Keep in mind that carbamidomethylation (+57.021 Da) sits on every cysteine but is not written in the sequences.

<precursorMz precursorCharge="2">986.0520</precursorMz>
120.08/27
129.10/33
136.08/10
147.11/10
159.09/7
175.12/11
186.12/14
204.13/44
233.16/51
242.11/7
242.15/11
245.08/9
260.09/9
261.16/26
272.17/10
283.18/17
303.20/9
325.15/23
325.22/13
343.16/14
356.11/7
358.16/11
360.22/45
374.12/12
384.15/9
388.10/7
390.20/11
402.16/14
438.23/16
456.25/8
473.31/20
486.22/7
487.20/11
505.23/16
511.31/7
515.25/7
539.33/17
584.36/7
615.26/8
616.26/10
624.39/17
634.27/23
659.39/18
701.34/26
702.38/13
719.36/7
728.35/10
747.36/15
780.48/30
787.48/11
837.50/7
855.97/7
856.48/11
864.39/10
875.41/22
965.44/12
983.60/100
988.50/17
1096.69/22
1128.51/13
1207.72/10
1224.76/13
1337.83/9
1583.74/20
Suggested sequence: FIEDELQIPVKWIGVGK, 99%
Elemental formula: C94H147N21O25 | Share of listed intensity explained: 66%
Assignments: Imm-F = 120.08, y1-H2O = 129.10, y1 = 147.11, Imm-W = 159.09, y2-H2O = 186.12, y2 = 204.13, a2 = 233.16, int(LQ) = 242.15, int(ED) = 245.08, b2 = 261.16, y3 = 303.20, int(PVK) = 325.22, int(EDE-H2O) = 356.11, int(IED) = 358.16, y4 = 360.22, int(EDE) = 374.12, b3 = 390.20, y5 = 473.31, int(DELQ) = 486.22, int(IEDE) = 487.20, b4 = 505.23, b5-H2O = 616.26, int(PVKWI) = 624.39, b5 = 634.27, y6 = 659.39, a6 = 719.36, b6 = 747.36, y7 = 787.48, y15++ = 855.97, y15++ 13C = 856.48, b7 = 875.41, y9 = 983.60, b8 = 988.50, y10 = 1096.69, y11-NH3 = 1207.72, y12 = 1337.83

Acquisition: The sample originates from Homo sapiens. Digestion enzyme: trypsin. Precursor fragmentation: HCD.